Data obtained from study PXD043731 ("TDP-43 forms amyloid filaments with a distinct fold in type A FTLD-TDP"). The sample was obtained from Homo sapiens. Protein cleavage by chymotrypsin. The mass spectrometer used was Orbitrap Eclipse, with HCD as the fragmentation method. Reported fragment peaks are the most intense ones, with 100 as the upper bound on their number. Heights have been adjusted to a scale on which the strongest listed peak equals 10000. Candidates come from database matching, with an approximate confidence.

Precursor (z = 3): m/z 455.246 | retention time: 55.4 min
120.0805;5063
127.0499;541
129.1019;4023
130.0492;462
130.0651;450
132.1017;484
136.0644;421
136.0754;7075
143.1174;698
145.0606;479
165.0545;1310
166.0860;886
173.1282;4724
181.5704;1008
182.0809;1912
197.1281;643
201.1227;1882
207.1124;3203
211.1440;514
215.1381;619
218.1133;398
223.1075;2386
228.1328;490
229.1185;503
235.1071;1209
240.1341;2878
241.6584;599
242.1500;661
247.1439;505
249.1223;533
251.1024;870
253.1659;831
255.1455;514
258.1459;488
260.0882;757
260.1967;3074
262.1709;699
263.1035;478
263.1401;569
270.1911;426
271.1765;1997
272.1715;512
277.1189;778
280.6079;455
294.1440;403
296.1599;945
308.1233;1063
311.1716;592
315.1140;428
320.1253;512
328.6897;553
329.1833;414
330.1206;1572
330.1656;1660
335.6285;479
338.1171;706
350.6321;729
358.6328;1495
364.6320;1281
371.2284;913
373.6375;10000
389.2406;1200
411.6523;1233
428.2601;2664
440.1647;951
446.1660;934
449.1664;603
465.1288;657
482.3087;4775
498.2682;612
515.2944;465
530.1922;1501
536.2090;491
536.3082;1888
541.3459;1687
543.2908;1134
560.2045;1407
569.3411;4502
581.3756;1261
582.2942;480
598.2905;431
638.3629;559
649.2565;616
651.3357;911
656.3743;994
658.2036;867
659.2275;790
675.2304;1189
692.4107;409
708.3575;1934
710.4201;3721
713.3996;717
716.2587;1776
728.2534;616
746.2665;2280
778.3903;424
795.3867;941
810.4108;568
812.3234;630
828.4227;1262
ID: IRGELSGDFEKL
Confidence in the match: 99%
PTMs: none; Theoretical neutral mass: 1362.7143 Da; Cleavages seen: 8 of 11; Organism: Homo sapiens; Observed mass: 1362.716 Da; Specificity: one end was not made by the enzyme; Order not fixed by the main ion series: I1-R2, G3-L5
Peaks accounted for: 120.0805 Imm-F, 132.1017 y1+, 240.1341 int. LSG-H2O, 253.1659 b2-NH3+, 258.1459 int. LSG, 260.0882 int. SGD, 260.1967 y2+, 270.1911 b2+, 320.1253 int. GDF, 328.6897 b6++, 330.1656 int. ELS, 371.2284 y3-H2O+, 389.2406 y3+, 449.1664 int. GDFE, 536.3082 y4+, 541.3459 a5+, 569.3411 b5+, 638.3629 b6-H2O+, 651.3357 y5+, 656.3743 b6+, 708.3575 y6+, 713.3996 b7+, 795.3867 y7+, 810.4108 b8-H2O+, 828.4227 b8+